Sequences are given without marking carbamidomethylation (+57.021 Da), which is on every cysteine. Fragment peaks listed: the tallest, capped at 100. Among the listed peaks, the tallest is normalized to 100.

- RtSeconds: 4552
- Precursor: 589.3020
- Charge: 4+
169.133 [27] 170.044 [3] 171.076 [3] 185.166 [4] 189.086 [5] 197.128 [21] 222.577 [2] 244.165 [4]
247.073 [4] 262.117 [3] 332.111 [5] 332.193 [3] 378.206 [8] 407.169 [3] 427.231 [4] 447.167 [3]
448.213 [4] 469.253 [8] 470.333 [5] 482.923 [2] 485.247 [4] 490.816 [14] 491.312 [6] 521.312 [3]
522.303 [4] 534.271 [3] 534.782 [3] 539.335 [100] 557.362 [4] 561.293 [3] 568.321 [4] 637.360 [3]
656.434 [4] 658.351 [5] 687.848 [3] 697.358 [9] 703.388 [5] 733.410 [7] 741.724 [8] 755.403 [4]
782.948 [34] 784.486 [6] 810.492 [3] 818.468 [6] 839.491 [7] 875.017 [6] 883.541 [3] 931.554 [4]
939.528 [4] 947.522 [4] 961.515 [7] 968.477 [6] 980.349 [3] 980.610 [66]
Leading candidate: MDTEEALPAKRPIFPPLSGER (prob. 0.90)
Modifications: none
Formula: C104H168N28O32S
Explained intensity: 21%
Precursor neutral mass: 2353.179 Da
Order taken from the database: T3-E4, P8-F14, S18-R21
Annotation: y4 at 448.213; y5 at 561.293; y6 at 658.351; y7 at 755.403; y7^2 at 378.206; y14^2 at 782.948; y14^3 at 522.303; y15^2 at 839.491; y16^2 at 875.017; y17^2 at 939.528; y19^3 at 703.388; y20^3 at 741.724; b2 at 247.073

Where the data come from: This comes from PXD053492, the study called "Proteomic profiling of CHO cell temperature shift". The sample was obtained from Cricetulus griseus. Experimental condition: strain: CHO-K1 (monoclonal antibody producing); material: cells; medium: SFM-II; treatment: 37 °C (no shift). Digestion was done with trypsin. The peptide ions were fragmented by HCD; the mass spectrometer was Orbitrap Eclipse.